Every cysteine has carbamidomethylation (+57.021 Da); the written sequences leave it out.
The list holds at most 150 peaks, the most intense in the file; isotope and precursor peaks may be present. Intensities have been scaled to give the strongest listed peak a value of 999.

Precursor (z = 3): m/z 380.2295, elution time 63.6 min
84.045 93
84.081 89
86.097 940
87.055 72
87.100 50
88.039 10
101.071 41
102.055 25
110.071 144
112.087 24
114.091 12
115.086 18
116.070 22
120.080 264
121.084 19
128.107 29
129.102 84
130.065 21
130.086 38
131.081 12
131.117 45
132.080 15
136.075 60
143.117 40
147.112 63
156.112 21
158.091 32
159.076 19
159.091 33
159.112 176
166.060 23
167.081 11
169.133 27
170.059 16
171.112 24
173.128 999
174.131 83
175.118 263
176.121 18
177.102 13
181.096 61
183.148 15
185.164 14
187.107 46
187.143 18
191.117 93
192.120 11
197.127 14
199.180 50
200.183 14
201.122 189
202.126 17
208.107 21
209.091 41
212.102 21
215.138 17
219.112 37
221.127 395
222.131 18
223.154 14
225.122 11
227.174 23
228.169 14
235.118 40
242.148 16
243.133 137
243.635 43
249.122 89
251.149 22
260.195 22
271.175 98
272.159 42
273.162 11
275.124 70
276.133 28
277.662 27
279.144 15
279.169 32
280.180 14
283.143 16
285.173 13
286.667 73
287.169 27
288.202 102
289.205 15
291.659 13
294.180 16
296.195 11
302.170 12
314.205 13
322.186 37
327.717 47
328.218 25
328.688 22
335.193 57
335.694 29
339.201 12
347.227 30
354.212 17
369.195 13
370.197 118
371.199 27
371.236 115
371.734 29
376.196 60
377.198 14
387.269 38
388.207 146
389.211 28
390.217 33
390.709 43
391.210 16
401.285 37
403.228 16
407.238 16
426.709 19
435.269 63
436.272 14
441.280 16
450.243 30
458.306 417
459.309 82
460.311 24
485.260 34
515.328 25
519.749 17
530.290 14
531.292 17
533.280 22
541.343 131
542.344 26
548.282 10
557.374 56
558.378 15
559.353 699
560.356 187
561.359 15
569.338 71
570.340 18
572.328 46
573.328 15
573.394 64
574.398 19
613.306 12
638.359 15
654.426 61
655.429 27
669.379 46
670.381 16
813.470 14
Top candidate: HHLPPVAVLR
Confidence: very likely
Elemental formula: C53H87N17O11; Mass error: -9.1 ppm; Explained intensity: 33%; Bonds covered: 8 of 9; From protein: Eukaryotic translation elongation factor 1 epsilon 1 (EEF1E1, A0A671VQ13); Order not fixed by the main ion series: none
Peak assignments:
- L/I immonium, 86.10
- L/I immonium M+1, 87.10
- H immonium, 110.07
- R-NH3 immonium, 112.09
- y1-NH3, 158.09
- y1, 175.12
- y1 M+1, 176.12
- b4^2, 243.13
- b4^2 M+1, 243.64
- y2-NH3, 271.18
- b2, 275.12
- y2, 288.20
- y2 M+1, 289.21
- b5^2, 291.66
- int PPV, 294.18
- y6^2, 327.72
- y6^2 M+1, 328.22
- b3-H2O, 370.20
- b3-H2O M+1, 371.20
- y3, 387.27
- b3, 388.21
- b3 M+1, 389.21
- y4-NH3, 441.28
- y4, 458.31
- y4 M+1, 459.31
- y4 M+2, 460.31
- b4, 485.26
- y5, 557.37
- y5 M+1, 558.38
- y6, 654.43
- y6 M+1, 655.43

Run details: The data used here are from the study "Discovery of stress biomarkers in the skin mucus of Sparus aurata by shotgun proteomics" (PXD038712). Sample: Sparus aurata. The sample: material: skin mucus; treatment: hypoxia. Digestion protease: trypsin. Instrument used: Q Exactive.